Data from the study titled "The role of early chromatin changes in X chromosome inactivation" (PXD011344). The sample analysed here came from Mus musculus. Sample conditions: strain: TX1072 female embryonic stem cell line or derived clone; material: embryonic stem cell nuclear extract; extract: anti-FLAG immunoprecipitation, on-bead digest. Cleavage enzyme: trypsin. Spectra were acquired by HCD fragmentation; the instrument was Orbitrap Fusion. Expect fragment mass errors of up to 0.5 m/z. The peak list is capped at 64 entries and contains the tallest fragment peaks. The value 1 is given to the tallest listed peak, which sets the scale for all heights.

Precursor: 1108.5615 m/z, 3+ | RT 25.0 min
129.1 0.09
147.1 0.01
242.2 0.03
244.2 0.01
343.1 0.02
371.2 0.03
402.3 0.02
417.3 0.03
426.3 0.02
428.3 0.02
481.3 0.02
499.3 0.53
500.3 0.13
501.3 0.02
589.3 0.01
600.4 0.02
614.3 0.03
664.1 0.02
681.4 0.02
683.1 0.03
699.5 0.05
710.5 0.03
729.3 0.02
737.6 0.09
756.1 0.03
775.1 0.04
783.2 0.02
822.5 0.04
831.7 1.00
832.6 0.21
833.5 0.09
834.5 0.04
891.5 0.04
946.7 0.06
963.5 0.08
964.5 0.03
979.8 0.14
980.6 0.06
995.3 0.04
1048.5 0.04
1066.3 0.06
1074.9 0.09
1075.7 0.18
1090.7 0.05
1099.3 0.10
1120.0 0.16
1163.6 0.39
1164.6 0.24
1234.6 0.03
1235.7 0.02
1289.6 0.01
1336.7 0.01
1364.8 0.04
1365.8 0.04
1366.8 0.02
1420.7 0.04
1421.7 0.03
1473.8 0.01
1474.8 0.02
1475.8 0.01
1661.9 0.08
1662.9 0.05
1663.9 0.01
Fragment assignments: 417.3 y8++ | 710.5 b12++ | 775.1 b13++ | 831.7 b14++ | 979.8 b17-H2O++ | 1075.7 y20++ | 1661.9 b14
Likeliest peptide: KM[Dioxidation]TAELQVQLMNELLSDNDALTKAVGMATR (outside chance, 20%); else KMTAELQVQLM[Dioxidation]NELLSDNDALTKAVGMATR (outside chance, 5%)